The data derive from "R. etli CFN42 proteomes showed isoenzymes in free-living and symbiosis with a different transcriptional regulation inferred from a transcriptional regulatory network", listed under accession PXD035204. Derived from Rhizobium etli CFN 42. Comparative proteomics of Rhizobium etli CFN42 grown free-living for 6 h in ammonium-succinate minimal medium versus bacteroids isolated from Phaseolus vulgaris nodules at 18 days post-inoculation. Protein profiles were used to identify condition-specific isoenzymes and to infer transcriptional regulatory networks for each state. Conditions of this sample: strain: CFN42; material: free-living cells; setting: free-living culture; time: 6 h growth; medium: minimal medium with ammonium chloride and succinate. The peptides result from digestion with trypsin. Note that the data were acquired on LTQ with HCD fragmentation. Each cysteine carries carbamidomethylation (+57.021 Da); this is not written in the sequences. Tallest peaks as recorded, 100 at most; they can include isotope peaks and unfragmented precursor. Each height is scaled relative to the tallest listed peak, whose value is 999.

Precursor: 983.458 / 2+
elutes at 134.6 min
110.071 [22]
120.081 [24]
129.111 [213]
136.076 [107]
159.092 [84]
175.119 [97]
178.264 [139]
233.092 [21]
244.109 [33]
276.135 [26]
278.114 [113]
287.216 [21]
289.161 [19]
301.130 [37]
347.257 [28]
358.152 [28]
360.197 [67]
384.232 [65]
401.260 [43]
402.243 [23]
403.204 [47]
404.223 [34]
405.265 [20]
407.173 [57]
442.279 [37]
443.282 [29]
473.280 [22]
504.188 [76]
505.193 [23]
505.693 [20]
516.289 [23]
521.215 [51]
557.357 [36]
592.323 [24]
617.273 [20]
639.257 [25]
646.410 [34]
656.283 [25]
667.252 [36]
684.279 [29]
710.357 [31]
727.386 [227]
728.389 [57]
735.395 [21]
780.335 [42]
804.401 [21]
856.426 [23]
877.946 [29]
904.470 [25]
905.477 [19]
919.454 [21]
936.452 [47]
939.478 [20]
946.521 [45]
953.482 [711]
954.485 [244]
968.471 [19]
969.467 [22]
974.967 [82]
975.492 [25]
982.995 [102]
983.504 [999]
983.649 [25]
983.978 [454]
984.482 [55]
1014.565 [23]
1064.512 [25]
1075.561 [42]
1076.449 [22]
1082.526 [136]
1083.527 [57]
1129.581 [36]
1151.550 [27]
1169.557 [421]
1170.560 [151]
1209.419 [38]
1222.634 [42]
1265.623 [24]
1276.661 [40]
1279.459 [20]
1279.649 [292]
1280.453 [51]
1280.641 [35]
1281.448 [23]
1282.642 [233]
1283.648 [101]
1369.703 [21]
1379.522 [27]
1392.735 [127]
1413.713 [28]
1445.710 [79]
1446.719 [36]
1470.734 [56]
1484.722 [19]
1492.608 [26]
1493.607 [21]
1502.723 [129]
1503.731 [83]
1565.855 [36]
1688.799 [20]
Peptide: YNWGYLSEPEPNLNNR, confident
Molecular formula: C88H124N24O28
Monoisotopic mass: 1964.9017 Da
Bond coverage: 13 of 15
Organism: Rhizobium etli
Measured neutral mass: 1964.901 Da
Residues whose order the peaks leave open: Y1-N2, P11-N12
Labelled peaks: [(136.076, "imm. Y"), (159.092, "imm. W"), (175.119, "y1"), (244.109, "internal WG"), (278.114, "b2"), (289.161, "y2"), (301.130, "internal NW"), (358.152, "internal NWG"), (403.204, "y3"), (407.173, "internal WGY"), (504.188, "b4-NH3"), (505.193, "b4-NH3 isotope"), (516.289, "y4"), (521.215, "b4"), (656.283, "a5"), (667.252, "b5-NH3"), (684.279, "b5"), (710.357, "y6-NH3"), (727.386, "y6"), (728.389, "y6 isotope"), (780.335, "b6-NH3"), (856.426, "y7"), (936.452, "y8-NH3"), (953.482, "y8"), (954.485, "y8 isotope"), (1064.512, "y9-H2O"), (1082.526, "y9"), (1083.527, "y9 isotope"), (1151.550, "y10-H2O"), (1169.557, "y10"), (1170.560, "y10 isotope"), (1265.623, "y11-NH3"), (1282.642, "y11"), (1283.648, "y11 isotope"), (1445.710, "y12"), (1446.719, "y12 isotope"), (1484.722, "y13-H2O"), (1502.723, "y13"), (1503.731, "y13 isotope"), (1688.799, "y14")]